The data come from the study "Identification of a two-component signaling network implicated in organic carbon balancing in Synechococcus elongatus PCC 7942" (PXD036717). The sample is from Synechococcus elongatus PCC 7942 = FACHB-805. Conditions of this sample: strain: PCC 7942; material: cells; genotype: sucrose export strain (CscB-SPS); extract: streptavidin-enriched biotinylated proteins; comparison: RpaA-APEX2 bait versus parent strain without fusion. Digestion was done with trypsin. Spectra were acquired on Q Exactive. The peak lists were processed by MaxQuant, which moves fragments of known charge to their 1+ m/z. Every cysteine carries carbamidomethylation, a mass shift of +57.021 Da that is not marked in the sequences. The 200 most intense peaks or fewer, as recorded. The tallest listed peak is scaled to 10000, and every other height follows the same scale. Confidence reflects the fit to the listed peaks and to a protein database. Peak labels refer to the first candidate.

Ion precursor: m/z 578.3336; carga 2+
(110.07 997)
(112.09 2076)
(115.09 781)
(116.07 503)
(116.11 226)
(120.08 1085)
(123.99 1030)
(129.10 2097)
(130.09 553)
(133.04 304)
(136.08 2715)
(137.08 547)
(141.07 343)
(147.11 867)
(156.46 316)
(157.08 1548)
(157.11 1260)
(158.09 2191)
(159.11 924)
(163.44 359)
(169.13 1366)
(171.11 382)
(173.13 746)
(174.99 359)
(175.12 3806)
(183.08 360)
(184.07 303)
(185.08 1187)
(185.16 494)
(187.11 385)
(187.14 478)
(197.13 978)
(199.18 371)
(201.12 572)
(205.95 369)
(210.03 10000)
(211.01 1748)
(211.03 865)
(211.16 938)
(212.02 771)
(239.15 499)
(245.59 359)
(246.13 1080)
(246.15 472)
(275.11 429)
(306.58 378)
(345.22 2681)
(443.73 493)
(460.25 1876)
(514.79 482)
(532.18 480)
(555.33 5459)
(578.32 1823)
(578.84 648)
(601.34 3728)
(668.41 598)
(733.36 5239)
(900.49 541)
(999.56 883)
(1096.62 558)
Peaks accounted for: y1 (175.12), y5 (601.34), y8 (900.49), y9 (999.56), b5 (555.33), b6 (668.41), y1-18 (157.11), y1-17 (158.09), b2-17 (239.15), imm R-17 (112.09)
Peptide call: RVLADIQQGR, probability 0.99
Molecular formula: C48H86N18O15; Explained intensity: 28%; Backbone bonds with an ion: 5 of 9; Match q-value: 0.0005; Observed mass: 1154.653 Da